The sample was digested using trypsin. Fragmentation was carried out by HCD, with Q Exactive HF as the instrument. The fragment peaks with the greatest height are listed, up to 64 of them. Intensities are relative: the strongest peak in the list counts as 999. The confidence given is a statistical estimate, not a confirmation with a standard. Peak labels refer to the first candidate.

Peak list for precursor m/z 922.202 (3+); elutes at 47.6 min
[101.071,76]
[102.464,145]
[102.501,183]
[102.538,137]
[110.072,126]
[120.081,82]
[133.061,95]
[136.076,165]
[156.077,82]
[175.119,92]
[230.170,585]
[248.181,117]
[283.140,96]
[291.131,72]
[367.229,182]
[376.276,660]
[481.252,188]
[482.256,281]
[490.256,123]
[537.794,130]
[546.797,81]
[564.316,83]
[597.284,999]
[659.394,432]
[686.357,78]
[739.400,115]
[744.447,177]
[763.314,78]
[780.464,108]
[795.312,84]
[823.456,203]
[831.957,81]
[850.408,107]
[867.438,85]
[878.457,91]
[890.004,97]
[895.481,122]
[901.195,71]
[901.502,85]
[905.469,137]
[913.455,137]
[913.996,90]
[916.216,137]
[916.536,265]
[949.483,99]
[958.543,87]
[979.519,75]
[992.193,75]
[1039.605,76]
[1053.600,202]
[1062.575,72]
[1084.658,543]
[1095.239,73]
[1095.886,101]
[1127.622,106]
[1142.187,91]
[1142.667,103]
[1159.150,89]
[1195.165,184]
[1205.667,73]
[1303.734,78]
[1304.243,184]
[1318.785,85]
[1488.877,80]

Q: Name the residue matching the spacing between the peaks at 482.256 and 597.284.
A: A gap of 115.028 fits aspartate (D), residue mass 115.027.

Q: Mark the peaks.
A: 376.276 is y1+, 659.394 is y4+, 1318.785 is y8+, 1488.877 is y10+, 780.464 is y11++, 1084.658 is y17++, 367.229 is b1+, 482.256 is b2+, 597.284 is b3+, 878.457 is b6+, 490.256 is b7++, 546.797 is b8++, 1205.667 is b9+, 1053.600 is b16++, 1195.165 is b19++, 481.252 is b7-H2O++, 537.794 is b8-H2O++, 110.072 is imm. H, 230.170 is intact tag

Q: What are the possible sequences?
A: (tmt)-HDDPALTLIAGLTSNK(tmt)PADK(tmt)
Match confidence: near certain

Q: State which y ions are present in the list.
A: y1, y4, y8, y10, y11 and y17.

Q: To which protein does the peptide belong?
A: Pyridoxal-dependent decarboxylase domain-containing protein 1 (Pdxdc1, A0A1W2Q6L1), residues 353 to 372.

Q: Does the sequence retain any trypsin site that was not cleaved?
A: It has none.